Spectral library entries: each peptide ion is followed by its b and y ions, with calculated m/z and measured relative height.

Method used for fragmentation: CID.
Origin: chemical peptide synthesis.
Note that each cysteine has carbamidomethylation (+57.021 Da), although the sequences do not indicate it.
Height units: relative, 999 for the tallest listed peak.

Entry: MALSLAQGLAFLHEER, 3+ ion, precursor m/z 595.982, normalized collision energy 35
175.119	23	y(1)
203.085	69	b(2)
217.106	1	y(3)^2
285.635	7	y(4)^2
304.162	16	y(2)
316.169	71	b(3)
342.177	3	y(5)^2
403.201	35	b(4)
415.711	22	y(6)^2
433.204	12	y(3)
451.230	19	y(7)^2
507.772	15	y(8)^2
516.285	46	b(5)
536.283	82	y(9)^2
570.263	30	y(4)
587.322	25	b(6)
600.312	7	y(10)^2
635.831	457	y(11)^2
683.347	16	y(5)
692.373	243	y(12)^2
715.381	12	b(7)
735.889	686	y(13)^2
741.892	12	b(14)^2
772.402	4	b(8)
792.431	999	y(14)^2
806.414	2	b(15)^2
827.949	377	y(15)^2
830.416	20	y(6)
885.486	4	b(9)
901.453	8	y(7)
956.523	5	b(10)
1014.537	3	y(8)
1071.558	4	y(9)
1103.592	1	b(11)
1199.617	1	y(10)
1216.676	1	b(12)

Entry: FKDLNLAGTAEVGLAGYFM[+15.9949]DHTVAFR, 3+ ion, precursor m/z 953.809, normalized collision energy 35
276.171	11	b(2)
297.174	10	y(5)^2
322.187	32	y(2)
366.208	57	b(6)^2
391.198	112	b(3)
393.224	148	y(3)
423.217	79	y(7)^2
430.237	40	b(8)^2
480.761	60	b(9)^2
492.293	130	y(4)
496.735	43	y(8)^2
504.282	205	b(4)
516.280	175	b(10)^2
570.269	185	y(9)^2
580.801	65	b(11)^2
593.341	224	y(5)
618.325	92	b(5)
630.335	98	b(12)^2
651.800	115	y(10)^2
680.311	273	y(11)^2
715.388	226	b(14)^2
715.830	226	y(12)^2
730.399	229	y(6)
731.409	360	b(6)
772.372	149	y(13)^2
779.417	89	b(16)^2
800.882	269	y(14)^2
802.446	310	b(7)
845.426	344	y(7)
850.417	224	y(15)^2
859.467	234	b(8)
860.949	189	b(17)^2
914.938	421	y(16)^2
934.483	386	b(18)^2
960.515	14	b(9)
1000.980	202	y(18)^2
1008.001	119	b(19)^2
1029.491	441	y(19)^2
1031.552	121	b(10)
1065.010	398	y(20)^2
1065.514	999	b(20)^2
1121.552	701	y(21)^2
1134.044	249	b(21)^2
1139.530	244	y(9)
1160.595	72	b(11)
1184.568	162	b(22)^2
1234.102	126	b(23)^2
1235.115	414	y(23)^2
1259.663	253	b(12)
1302.594	208	y(10)
1316.684	132	b(13)
1343.155	152	b(25)^2
1356.676	56	y(25)^2
1359.615	328	y(11)
1429.769	60	b(14)
1500.806	91	b(15)
1543.736	30	y(13)
1557.827	35	b(16)
1600.758	123	y(14)
1720.891	18	b(17)

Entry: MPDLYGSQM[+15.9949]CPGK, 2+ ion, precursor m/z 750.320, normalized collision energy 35
229.101	21	b(2)
301.187	203	y(3)
344.127	173	b(3)
412.175	5	y(7)^2
457.212	244	b(4)
461.218	168	y(4)
608.253	141	y(5)
620.275	332	b(5)
636.273	81	y(11)^2
677.296	161	b(6)
684.800	643	y(12)^2
736.312	140	y(6)
764.328	15	b(7)
823.344	195	y(7)
880.365	999	y(8)
892.387	57	b(8)
1039.422	47	b(9)
1043.428	716	y(9)
1156.513	158	y(10)
1199.453	182	b(10)
1271.539	125	y(11)
1353.527	121	b(12)
1368.592	45	y(12)

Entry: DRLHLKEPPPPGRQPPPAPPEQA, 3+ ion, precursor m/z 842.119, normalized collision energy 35
261.643	1	b(4)^2
272.135	2	b(2)
318.185	1	b(5)^2
347.156	2	y(3)
382.232	4	b(6)^2
385.219	1	b(3)
444.209	20	y(4)
446.754	8	b(7)^2
495.280	16	b(8)^2
522.278	9	b(4)
541.262	295	y(5)
543.806	25	b(9)^2
592.333	26	b(10)^2
594.312	2	y(11)^2
612.299	6	y(6)
635.362	16	b(5)
640.859	4	b(11)^2
669.370	6	b(12)^2
671.349	9	y(13)^2
709.352	10	y(7)
719.875	40	y(14)^2
747.420	33	b(13)^2
763.457	58	b(6)
768.402	55	y(15)^2
806.404	50	y(8)
811.450	117	b(14)^2
816.928	297	y(16)^2
859.976	18	b(15)^2
881.450	9	y(17)^2
892.500	143	b(7)
903.457	57	y(9)
908.502	20	b(16)^2
945.497	5	y(18)^2
957.029	8	b(17)^2
989.553	17	b(8)
992.547	999	b(18)^2
1002.039	6	y(19)^2
1031.516	5	y(10)
1041.074	59	b(19)^2
1070.568	6	y(20)^2
1086.605	6	b(9)
1089.600	2	b(20)^2
1127.111	9	y(21)^2
1154.121	146	b(21)^2
1183.658	1	b(10)
1187.617	2	y(11)
1218.151	3	b(22)^2
1244.638	5	y(12)
1280.711	1	b(11)
1337.732	1	b(12)
1341.691	18	y(13)
1438.744	17	y(14)
1493.833	1	b(13)
1535.797	4	y(15)
1621.892	1	b(14)
1632.849	3	y(16)
1761.892	1	y(17)

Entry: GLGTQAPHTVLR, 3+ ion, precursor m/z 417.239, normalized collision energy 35
171.113	148	b(2)
175.119	8	y(1)
228.134	10	b(3)
244.663	1	y(4)^2
288.203	15	y(2)
313.193	3	y(5)^2
329.182	26	b(4)
361.719	20	y(6)^2
381.698	8	b(8)^2
387.271	10	y(3)
397.238	49	y(7)^2
432.222	1	b(9)^2
457.241	4	b(5)
461.267	70	y(8)^2
481.756	2	b(10)^2
488.319	10	y(4)
511.791	91	y(9)^2
528.278	26	b(6)
538.298	4	b(11)^2
540.301	999	y(10)^2
596.844	1	y(11)^2
625.330	3	b(7)
625.378	3	y(5)
722.431	8	y(6)
762.389	1	b(8)
793.468	2	y(7)

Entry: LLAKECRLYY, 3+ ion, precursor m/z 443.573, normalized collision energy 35
182.081	55	y(1)
227.175	99	b(2)
278.179	1	b(5)^2
298.213	7	b(3)
307.668	1	y(4)^2
345.145	18	y(2)
358.194	5	b(6)^2
426.307	98	b(4)
452.205	8	y(6)^2
458.229	2	y(3)
492.787	21	b(8)^2
516.253	15	y(7)^2
551.771	999	y(8)^2
555.350	1	b(5)
574.318	164	b(9)^2
608.313	249	y(9)^2
614.330	2	y(4)
715.381	1	b(6)
774.360	5	y(5)
871.482	1	b(7)
903.403	6	y(6)
984.566	1	b(8)
1031.498	1	y(7)
1102.535	1	y(8)

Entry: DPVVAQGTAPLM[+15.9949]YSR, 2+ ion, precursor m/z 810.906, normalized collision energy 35
262.151	12	y(2)
312.155	132	b(3)
411.224	190	b(4)
425.214	58	y(3)
427.215	1	y(7)^2
482.261	181	b(5)
506.250	1	y(9)^2
570.279	10	y(10)^2
572.250	45	y(4)
605.798	17	y(11)^2
610.320	215	b(6)
655.332	34	y(12)^2
667.341	122	b(7)
685.334	11	y(5)
704.866	23	y(13)^2
753.393	29	y(14)^2
768.389	188	b(8)
782.387	999	y(6)
839.426	347	b(9)
853.424	292	y(7)
936.479	10	b(10)
954.471	195	y(8)
1011.493	554	y(9)
1049.563	22	b(11)
1139.551	264	y(10)
1196.598	42	b(12)
1210.589	430	y(11)
1309.657	102	y(12)
1359.661	27	b(13)
1408.725	5	y(13)
1446.693	25	b(14)
1505.778	1	y(14)

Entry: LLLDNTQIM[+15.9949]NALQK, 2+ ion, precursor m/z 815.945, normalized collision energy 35
275.171	83	y(2)
340.259	78	b(3)
388.255	252	y(3)
417.231	3	y(7)^2
455.286	165	b(4)
459.293	161	y(4)
481.260	5	y(8)^2
531.784	20	y(9)^2
569.329	102	b(5)
573.336	442	y(5)
588.806	42	y(10)^2
646.319	405	y(11)^2
670.377	167	b(6)
702.861	999	y(12)^2
720.371	882	y(6)
759.403	128	y(13)^2
798.436	504	b(7)
833.455	646	y(7)
911.520	221	b(8)
961.514	523	y(8)
1058.555	166	b(9)
1062.561	505	y(9)
1172.598	79	b(10)
1176.604	424	y(10)
1243.635	263	b(11)
1291.631	472	y(11)
1356.719	222	b(12)
1404.715	147	y(12)
1484.778	194	b(13)

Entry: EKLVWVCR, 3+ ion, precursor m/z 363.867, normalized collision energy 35
168.078	34	y(2)^2
175.119	98	y(1)
186.118	10	b(3)^2
217.613	307	y(3)^2
258.145	71	b(2)
310.652	661	y(4)^2
328.692	85	b(5)^2
335.150	999	y(2)
360.187	1	y(5)^2
371.229	15	b(3)
378.226	51	b(6)^2
416.729	51	y(6)^2
434.218	719	y(3)
458.241	28	b(7)^2
470.297	57	b(4)
620.297	105	y(4)
656.377	28	b(5)
719.366	11	y(5)
755.445	3	b(6)
832.450	3	y(6)